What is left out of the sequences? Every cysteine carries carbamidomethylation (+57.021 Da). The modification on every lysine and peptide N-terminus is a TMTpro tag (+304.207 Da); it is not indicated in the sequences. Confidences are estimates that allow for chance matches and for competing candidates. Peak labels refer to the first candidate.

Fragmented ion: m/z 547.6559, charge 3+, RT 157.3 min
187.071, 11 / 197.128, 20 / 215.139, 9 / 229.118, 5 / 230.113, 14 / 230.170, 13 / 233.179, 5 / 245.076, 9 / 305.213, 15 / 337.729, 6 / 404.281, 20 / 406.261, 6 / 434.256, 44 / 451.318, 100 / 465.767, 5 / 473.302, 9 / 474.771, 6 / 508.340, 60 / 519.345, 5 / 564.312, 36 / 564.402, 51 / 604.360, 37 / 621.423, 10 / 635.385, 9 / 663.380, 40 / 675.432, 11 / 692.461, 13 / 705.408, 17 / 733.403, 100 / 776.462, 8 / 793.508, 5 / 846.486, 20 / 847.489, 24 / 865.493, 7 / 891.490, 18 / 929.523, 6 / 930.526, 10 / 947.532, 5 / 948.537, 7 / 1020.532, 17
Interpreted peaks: 451.318 y1+ +K; 508.340 y2+ +G; 621.423 y3+ +I; 865.493 y5+ +DE; 404.281 b1+ +V; 564.312 b2+ +C; 663.380 b3+ +V; 776.462 b4+ +I; 891.490 b5+ +D; 1020.532 b6+ +E; 847.489 y5-H2O+; 635.385 a3+; 229.118 int ID; 245.076 int DE; 305.213 tag ion
Likeliest peptide: VCVIDEIGK [99%]
Modified residues: only the fixed ones; Formula: C60[13C]14H127N13[15N]4O21S; Monoisotopic mass: 1639.9464 Da; Intensity explained: 46%; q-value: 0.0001; Protein's organism: Homo sapiens; Precursor neutral mass: 1639.946 Da; Order not shown by the fragments: none

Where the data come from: Sample species: Homo sapiens. Conditions of this sample: method: TMTpro 18-plex, Orbitrap HCD MS2. The proteins underwent trypsin digestion. Fragmented using HCD.